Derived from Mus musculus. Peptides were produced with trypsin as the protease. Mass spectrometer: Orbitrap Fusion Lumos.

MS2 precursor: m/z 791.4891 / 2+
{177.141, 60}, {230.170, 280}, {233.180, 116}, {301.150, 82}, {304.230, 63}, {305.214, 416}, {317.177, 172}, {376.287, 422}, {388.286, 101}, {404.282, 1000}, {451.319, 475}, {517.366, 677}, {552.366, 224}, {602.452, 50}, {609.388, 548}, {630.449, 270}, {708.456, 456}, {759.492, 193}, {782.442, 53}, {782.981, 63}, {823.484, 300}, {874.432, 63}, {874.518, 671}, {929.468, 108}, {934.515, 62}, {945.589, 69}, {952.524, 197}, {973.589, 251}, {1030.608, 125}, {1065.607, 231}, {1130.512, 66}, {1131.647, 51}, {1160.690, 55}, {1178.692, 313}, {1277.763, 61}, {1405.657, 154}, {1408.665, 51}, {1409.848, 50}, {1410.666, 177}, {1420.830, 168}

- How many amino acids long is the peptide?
  It has 9 residues.

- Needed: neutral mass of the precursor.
  The m/z less the proton mass (1.00728), all multiplied by 2, is 1580.964 Da.

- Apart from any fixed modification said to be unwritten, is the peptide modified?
  The answer is yes: a TMTpro tag on the N-terminus, deamidation on N5 and a TMTpro tag on K9.

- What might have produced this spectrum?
  * (+304.21)-VIIEN(+0.98)VGTK(+304.21) (prob. 99%)

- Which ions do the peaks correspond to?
  intact tag at 305.214; a1 at 376.287; b1 at 404.282; y1 at 451.319; b2 at 517.366; y2 at 552.366; a3 at 602.452; y3 at 609.388; b3 at 630.449; y4 at 708.456; b4 at 759.492; parent-NH3 2+ at 782.981; y5 at 823.484; b5 at 874.518; y6-H2O at 934.515; a6 at 945.589; y6 at 952.524; b6 at 973.589; b7 at 1030.608; y7 at 1065.607; b8 at 1131.647; y8-H2O at 1160.690; y8 at 1178.692

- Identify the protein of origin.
  Titin (Ttn, A2ASS6), residues 16939 to 16947.

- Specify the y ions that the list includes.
  y1, y2, y3, y4, y5, y6, y7 and y8.